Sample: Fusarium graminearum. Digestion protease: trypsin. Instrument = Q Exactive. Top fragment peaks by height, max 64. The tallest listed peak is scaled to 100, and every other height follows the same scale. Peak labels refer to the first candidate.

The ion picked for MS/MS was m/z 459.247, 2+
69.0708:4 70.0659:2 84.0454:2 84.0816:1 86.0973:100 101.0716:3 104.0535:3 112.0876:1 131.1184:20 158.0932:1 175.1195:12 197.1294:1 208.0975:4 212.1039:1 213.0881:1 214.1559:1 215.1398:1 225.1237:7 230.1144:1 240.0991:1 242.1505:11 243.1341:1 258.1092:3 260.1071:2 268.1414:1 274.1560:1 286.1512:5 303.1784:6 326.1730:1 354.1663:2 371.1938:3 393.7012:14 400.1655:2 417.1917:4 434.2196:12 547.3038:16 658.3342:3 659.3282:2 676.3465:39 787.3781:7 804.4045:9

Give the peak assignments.
84.0454 E-H2O immonium | 86.0973 L/I immonium | 101.0716 Q immonium | 104.0535 M immonium | 112.0876 R-NH3 immonium | 158.0932 y1-NH3 | 175.1195 y1 | 214.1559 a2 | 215.1398 int. EI-CO | 225.1237 b2-NH3 | 230.1144 int. QE-CO | 240.0991 int. QE-H2O | 242.1505 b2 | 243.1341 int. EI | 258.1092 int. QE | 260.1071 int. MQ | 274.1560 y4²⁺ | 286.1512 y2-NH3 | 303.1784 y2 | 354.1663 b3-NH3 | 371.1938 b3 | 393.7012 y6-H2O²⁺ | 417.1917 y3-NH3 | 434.2196 y3 | 547.3038 y4 | 658.3342 y5-H2O | 676.3465 y5 | 787.3781 y6-NH3 | 804.4045 y6

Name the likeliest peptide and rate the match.
IQEIMQR
Est. probability: 0.99

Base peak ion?
m/z 86.0973 is assigned as L/I immonium, that is, the immonium ion of leucine or isoleucine.

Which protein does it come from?
Large ribosomal subunit protein uL18 C-terminal eukaryotes domain-containing protein (FUG_LOCUS178998, A0A2H3GVD0, Gibberella zeae), residues 294 to 300.